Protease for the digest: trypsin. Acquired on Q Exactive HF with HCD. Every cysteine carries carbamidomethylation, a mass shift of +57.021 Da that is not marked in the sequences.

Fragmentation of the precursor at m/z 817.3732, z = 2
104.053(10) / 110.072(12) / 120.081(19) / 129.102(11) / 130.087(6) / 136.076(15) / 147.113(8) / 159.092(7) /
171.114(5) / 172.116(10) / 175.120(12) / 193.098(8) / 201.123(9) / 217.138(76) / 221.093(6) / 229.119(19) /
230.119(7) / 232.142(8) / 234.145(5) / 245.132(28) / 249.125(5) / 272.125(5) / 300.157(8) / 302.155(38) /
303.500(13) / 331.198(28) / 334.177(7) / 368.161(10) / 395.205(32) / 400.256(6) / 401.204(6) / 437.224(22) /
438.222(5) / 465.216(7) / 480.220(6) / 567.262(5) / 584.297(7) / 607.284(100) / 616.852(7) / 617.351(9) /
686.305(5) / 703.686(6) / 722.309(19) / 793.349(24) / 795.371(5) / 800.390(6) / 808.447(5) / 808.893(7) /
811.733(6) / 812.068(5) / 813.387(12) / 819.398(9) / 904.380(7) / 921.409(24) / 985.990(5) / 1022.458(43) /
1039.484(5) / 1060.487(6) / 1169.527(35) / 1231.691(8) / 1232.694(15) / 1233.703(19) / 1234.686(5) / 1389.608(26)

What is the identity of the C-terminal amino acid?
R, that is, arginine.

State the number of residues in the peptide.
14 residues in total.

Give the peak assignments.
imm M at 104.053, imm F at 120.081, imm Y at 136.076, internal IG at 171.114, y1 at 175.120, internal GY-CO at 193.098, a2 at 217.138, internal GY at 221.093, y2 at 232.142, b2 at 245.132, internal FT at 249.125, b3 at 302.155, internal IGY at 334.177, internal GYF at 368.161, y3 at 395.205, a4 at 437.224, b4 at 465.216, y5 at 607.284, y12-H2O^2+ at 686.305, y6 at 722.309, y7 at 793.349, y8-NH3 at 904.380, y8 at 921.409, y9 at 1022.458, y10 at 1169.527, y12 at 1389.608

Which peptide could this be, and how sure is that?
MIGYFTQADPDYGR (confidence 0.99)